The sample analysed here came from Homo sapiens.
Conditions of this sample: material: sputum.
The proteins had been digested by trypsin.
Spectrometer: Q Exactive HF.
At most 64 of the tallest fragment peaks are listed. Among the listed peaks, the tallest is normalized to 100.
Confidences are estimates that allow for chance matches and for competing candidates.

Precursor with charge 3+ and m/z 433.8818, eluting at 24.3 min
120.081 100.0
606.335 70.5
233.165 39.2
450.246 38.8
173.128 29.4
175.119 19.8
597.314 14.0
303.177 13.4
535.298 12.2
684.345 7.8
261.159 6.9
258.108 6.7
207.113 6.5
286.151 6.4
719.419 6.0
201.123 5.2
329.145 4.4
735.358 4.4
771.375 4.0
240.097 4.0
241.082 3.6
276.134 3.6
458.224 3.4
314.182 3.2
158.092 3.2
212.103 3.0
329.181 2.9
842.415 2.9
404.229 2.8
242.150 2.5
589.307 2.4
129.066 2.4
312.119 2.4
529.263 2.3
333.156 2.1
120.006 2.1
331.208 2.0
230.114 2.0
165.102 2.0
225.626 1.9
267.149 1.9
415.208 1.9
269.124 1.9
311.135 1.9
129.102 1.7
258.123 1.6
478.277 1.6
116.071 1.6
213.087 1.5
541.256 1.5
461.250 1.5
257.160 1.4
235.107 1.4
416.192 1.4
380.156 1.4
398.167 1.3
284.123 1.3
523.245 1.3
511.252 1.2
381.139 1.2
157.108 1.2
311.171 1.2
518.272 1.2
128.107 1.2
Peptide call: SLQEASSFFQR [0.99]
Formula: C57H86N16O19
Monoisotopic mass: 1298.6255 Da
Explained intensity: 60%
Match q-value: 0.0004
Protein: Proline-rich protein 4 (PRR4, Q16378)
Neutral mass: 1298.624 Da
Residues the ladder does not order: S1-L2
Peaks accounted for: 120.081 = imm. F, 157.108 = y1-H2O, 158.092 = y1-NH3, 173.128 = a2, 175.119 = y1, 201.123 = b2, 207.113 = internal SF-CO, 225.626 = y3^2, 230.114 = internal QE-CO, 235.107 = internal SF, 240.097 = internal QE-H2O, 242.150 = internal LQ, 258.108 = internal QE, 276.134 = internal FQ, 286.151 = y2-NH3, 303.177 = y2, 311.135 = internal QEA-H2O, 311.171 = b3-H2O, 329.145 = internal QEA, 329.181 = b3, 450.246 = y3, 458.224 = b4, 511.252 = b5-H2O, 529.263 = b5, 541.256 = y9-H2O^2, 597.314 = y4, 684.345 = y5, 771.375 = y6, 842.415 = y7